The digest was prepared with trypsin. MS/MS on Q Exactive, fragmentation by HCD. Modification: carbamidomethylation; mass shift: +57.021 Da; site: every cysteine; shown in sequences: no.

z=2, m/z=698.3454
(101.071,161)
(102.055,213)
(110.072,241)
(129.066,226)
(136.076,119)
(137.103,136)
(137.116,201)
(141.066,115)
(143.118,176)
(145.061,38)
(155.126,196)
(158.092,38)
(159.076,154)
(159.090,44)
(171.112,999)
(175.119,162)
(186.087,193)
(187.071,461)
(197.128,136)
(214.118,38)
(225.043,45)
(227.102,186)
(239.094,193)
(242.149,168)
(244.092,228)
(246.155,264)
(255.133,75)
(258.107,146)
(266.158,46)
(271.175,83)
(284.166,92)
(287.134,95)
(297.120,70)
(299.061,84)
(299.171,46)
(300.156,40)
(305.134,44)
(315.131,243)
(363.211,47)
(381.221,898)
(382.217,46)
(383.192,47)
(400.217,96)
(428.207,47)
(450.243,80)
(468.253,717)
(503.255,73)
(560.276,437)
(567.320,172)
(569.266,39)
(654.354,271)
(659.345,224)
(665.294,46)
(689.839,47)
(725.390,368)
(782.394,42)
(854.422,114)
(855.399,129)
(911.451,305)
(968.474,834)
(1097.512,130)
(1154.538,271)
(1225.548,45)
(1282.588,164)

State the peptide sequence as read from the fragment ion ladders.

Since the precursor at m/z 698.3454 has charge 2+, its neutral mass is 1394.676 Da.

y fragments, read from the C-terminus, starting with one water and one proton (19.018):
y1 155.126: +136.108 = K(+8.01)
y2 284.166: +129.040 = E
y3 381.221: +97.055 = P
y4 468.253: +87.032 = S
y5 567.320: +99.067 = V
y6 654.354: +87.034 = S
y7 725.390: +71.036 = A
y 911.451: +186.061 = possibly W, or A + D, or E + G (order not shown)
y 968.474: +57.023 = G
y 1097.512: +129.038 = E
y 1154.538: +57.026 = G
y 1282.588: +128.050 = possibly Q, or A + G (order not shown)
The whole peptide (MH+) lies 113.10 above the last y ion, matching L/I

For the b series, read from the N-terminus and start from a proton (1.007):
b2 171.112: +170.105 = possibly A + V, or G + L/I (order not shown)
b3 242.149: +71.037 = A
b4 299.171: +57.022 = G
b5 428.207: +129.036 = E

Joining the ladders at b 171.112 and y 1282.588: 57.01 = G

Combined: LGAGEG{186.061}ASVSPEK(+8.01). These steps give only the mass of each gap. Leu and Ile weigh the same, so both are written L.

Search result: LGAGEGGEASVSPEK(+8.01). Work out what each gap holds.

GE weighs 186.064, for the gap of 186.061.
Total: 1394.677 Da calculated, 1394.676 Da from the precursor.

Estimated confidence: confident, 99%
Peaks accounted for:
ion	m/z
internal-GA-CO	101.07
E immonium	102.06
internal-GA	129.07
y(1)-H2O	137.12
internal-AS-H2O	141.07
a(2)	143.12
y(1)	155.13
internal-AS	159.08
b(2)	171.11
internal-GAG	186.09
internal-GE	187.07
internal-PE	227.10
b(3)	242.15
internal-GEG	244.09
internal-AGE	258.11
y(2)-H2O	266.16
a(4)	271.18
y(2)	284.17
b(4)	299.17
internal-GAGE	315.13
y(3)-H2O	363.21
y(3)	381.22
a(5)	400.22
b(5)	428.21
y(4)-H2O	450.24
y(4)	468.25
y(5)	567.32
y(6)	654.35
y(7)	725.39
y(9)	911.45
y(10)	968.47
y(11)	1097.51
y(12)	1154.54
y(14)	1282.59